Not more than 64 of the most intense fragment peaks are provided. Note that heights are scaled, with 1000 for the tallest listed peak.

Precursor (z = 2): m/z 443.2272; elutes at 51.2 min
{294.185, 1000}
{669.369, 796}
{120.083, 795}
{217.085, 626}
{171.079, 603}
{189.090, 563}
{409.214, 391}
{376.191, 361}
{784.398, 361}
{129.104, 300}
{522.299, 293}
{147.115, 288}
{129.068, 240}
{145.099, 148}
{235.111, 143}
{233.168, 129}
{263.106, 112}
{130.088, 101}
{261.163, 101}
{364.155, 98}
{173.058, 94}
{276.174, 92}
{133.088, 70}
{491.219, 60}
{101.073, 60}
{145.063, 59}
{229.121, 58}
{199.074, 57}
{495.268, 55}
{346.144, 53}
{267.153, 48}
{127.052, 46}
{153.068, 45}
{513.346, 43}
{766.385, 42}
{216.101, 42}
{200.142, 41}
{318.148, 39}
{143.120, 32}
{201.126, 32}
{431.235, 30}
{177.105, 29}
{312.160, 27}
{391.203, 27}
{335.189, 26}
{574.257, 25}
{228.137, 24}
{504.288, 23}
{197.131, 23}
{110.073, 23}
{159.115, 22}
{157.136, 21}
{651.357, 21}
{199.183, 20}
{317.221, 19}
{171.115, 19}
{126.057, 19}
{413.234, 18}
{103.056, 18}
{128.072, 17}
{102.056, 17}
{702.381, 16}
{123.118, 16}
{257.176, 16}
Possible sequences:
1. TDFLDFK (confident)
Modifications: none
Theoretical neutral mass: 884.4280 Da
Backbone bonds with an ion: 6 of 6
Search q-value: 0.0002
Organism: Carnobacterium divergens
Neutral mass: 884.440 Da
Stretches of unproven order: none
Annotation:
mz,ion
147.115,y1
294.185,y2
409.214,y3
522.299,y4
669.369,y5
335.189,y5^2
784.398,y6
217.085,b2
364.155,b3
129.104,y1-H2O
130.088,y1-NH3
276.174,y2-H2O
391.203,y3-H2O
504.288,y4-H2O
651.357,y5-H2O
766.385,y6-H2O
199.074,b2-H2O
346.144,b3-H2O
574.257,b5-H2O
189.090,a2
201.126,int(LD-CO)
229.121,int(LD)
233.168,int(FL-CO)
235.111,int(DF-CO)
261.163,int(FL)
263.106,int(DF)
376.191,int(DFL)
491.219,int(DFLD)
120.083,imm(F)

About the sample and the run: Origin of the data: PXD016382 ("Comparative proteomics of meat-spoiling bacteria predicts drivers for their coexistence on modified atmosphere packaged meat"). Recorded for this sample: material: bacterial cells; medium: meat simulation medium; time: exponential growth phase. Peptides were produced with trypsin as the protease. Setup: Q Exactive HF-X, HCD.